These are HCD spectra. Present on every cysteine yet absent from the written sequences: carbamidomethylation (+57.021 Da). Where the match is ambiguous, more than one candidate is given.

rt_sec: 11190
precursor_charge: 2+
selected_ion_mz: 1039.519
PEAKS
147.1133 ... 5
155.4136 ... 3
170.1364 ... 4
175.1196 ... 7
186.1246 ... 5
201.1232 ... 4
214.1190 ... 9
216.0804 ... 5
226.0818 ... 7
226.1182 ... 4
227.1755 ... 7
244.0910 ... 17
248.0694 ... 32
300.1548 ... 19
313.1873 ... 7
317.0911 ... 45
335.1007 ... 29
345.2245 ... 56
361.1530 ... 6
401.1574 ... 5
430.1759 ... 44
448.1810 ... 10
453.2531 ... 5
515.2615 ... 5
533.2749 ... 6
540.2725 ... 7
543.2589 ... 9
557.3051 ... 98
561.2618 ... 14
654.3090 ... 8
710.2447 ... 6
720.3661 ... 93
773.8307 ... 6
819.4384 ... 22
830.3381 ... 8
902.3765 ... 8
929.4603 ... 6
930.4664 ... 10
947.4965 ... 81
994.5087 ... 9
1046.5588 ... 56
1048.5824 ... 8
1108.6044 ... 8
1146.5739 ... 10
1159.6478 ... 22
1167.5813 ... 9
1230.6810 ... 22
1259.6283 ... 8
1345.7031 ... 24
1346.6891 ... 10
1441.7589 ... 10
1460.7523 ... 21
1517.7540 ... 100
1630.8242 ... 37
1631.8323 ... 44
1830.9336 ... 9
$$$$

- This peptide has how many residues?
  Residue count: 19.

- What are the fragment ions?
  175.1196 is y1, 345.2245 is y3, 557.3051 is y5, 720.3661 is y6, 819.4384 is y7, 947.4965 is y8, 1046.5588 is y9, 1159.6478 is y10, 1230.6810 is y11, 1345.7031 is y12, 1460.7523 is y13, 1517.7540 is y14, 1630.8242 is y15, 1830.9336 is y17, 248.0694 is b2, 335.1007 is b3, 448.1810 is b4, 561.2618 is b5, 540.2725 is y5-NH3, 930.4664 is y8-NH3, 317.0911 is b3-H2O, 430.1759 is b4-H2O, 543.2589 is b5-H2O, 830.3381 is b8-H2O, 533.2749 is a5, 201.1232 is int SL, 227.1755 is int LL, 300.1548 is int DAL, 361.1530 is int CSL, 1631.8323 is y15 isotope

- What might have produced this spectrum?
  SCSLLGDDALVQVYPDGIR (very high, 99%)

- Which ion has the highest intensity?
  m/z 1517.7540 is identified as y14, representing the last 14 residues (GDDALVQVYPDGIR), charge 1+.